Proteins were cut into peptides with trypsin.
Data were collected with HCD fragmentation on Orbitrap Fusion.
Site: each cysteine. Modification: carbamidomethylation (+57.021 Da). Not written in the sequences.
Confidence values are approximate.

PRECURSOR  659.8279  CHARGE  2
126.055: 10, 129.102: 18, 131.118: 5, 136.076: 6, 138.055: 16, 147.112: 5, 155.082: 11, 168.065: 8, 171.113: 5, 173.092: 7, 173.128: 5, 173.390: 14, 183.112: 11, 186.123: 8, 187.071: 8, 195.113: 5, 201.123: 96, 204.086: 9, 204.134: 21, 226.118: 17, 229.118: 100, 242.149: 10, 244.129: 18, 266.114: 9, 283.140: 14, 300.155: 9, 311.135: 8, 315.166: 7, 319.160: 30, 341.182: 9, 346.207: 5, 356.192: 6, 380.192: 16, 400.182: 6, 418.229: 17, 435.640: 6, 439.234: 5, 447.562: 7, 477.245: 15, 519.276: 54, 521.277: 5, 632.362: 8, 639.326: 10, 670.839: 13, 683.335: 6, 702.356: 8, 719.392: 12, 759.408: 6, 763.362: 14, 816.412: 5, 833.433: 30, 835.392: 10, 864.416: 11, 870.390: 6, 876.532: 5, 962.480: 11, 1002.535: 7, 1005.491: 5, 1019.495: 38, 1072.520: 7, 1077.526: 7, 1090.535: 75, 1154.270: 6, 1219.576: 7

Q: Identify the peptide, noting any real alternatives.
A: VEAGENSITVDGK 99%

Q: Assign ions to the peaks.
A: 129.102 = y1-H2O | 147.112 = y1 | 186.123 = y2-H2O | 187.071 = int GE | 201.123 = a2 | 204.134 = y2 | 229.118 = b2 | 300.155 = b3 | 315.166 = int NSI | 319.160 = y3 | 418.229 = y4 | 519.276 = y5 | 632.362 = y6 | 719.392 = y7 | 816.412 = y8-NH3 | 833.433 = y8 | 962.480 = y9 | 1019.495 = y10 | 1072.520 = y11-H2O | 1090.535 = y11 | 1219.576 = y12

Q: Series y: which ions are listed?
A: y1, y2, y3, y4, y5, y6, y7, y8, y9, y10, y11 and y12.

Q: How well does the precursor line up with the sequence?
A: With a calculated m/z of 659.8279, the error comes to 0.0 ppm.